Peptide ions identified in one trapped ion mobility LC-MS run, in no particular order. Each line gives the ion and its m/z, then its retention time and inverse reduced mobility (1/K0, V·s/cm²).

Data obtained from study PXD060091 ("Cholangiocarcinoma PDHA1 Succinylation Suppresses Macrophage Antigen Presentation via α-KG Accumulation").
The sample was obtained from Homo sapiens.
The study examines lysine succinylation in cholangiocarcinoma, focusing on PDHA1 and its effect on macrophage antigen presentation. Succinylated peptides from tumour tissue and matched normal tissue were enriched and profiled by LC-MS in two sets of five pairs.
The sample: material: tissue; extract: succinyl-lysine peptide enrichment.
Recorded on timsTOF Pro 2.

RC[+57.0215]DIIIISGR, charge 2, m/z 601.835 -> 1/K0 0.906, RT 23.7 min
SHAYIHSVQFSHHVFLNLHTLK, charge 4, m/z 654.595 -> 1/K0 0.894, RT 28.3 min
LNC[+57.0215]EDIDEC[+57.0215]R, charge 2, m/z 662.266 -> 1/K0 0.921, RT 12.4 min
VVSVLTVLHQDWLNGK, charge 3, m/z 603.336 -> 1/K0 0.863, RT 52.0 min
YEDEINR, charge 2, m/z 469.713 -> 1/K0 0.810, RT 7.7 min
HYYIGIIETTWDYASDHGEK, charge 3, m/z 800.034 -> 1/K0 1.048, RT 44.9 min
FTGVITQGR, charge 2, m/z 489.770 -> 1/K0 0.812, RT 16.6 min
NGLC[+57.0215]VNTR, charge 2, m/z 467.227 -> 1/K0 0.798, RT 9.9 min
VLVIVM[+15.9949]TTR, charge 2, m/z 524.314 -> 1/K0 0.868, RT 26.2 min
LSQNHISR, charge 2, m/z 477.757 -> 1/K0 0.817, RT 4.7 min
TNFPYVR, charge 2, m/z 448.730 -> 1/K0 0.792, RT 22.9 min
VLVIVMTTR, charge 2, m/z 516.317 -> 1/K0 0.867, RT 35.7 min
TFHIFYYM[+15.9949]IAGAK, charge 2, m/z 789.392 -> 1/K0 1.054, RT 40.4 min
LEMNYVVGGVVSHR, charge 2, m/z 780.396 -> 1/K0 1.074, RT 31.9 min
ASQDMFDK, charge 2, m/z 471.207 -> 1/K0 0.808, RT 11.6 min
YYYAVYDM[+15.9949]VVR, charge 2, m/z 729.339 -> 1/K0 1.001, RT 34.1 min
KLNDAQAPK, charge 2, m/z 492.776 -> 1/K0 0.832, RT 4.6 min
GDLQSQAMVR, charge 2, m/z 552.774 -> 1/K0 0.866, RT 13.6 min
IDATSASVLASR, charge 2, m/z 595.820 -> 1/K0 0.901, RT 22.2 min
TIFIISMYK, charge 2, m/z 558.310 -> 1/K0 0.885, RT 47.2 min
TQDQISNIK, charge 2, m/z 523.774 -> 1/K0 0.858, RT 9.8 min
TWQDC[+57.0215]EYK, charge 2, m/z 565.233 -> 1/K0 0.875, RT 12.2 min
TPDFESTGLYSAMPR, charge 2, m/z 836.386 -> 1/K0 1.054, RT 38.7 min
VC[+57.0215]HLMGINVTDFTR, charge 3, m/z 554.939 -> 1/K0 0.808, RT 38.8 min
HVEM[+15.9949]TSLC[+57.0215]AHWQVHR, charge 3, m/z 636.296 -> 1/K0 0.908, RT 14.6 min
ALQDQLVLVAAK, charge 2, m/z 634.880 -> 1/K0 0.949, RT 37.5 min
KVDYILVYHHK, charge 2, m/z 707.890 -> 1/K0 1.013, RT 14.9 min
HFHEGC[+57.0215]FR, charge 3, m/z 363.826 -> 1/K0 0.737, RT 6.3 min
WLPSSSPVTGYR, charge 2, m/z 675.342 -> 1/K0 0.935, RT 30.5 min
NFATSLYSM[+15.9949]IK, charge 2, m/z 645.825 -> 1/K0 0.953, RT 38.9 min
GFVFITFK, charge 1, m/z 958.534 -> 1/K0 1.073, RT 49.1 min
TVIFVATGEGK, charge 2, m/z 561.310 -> 1/K0 0.868, RT 26.5 min
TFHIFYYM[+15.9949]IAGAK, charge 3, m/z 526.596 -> 1/K0 0.817, RT 40.4 min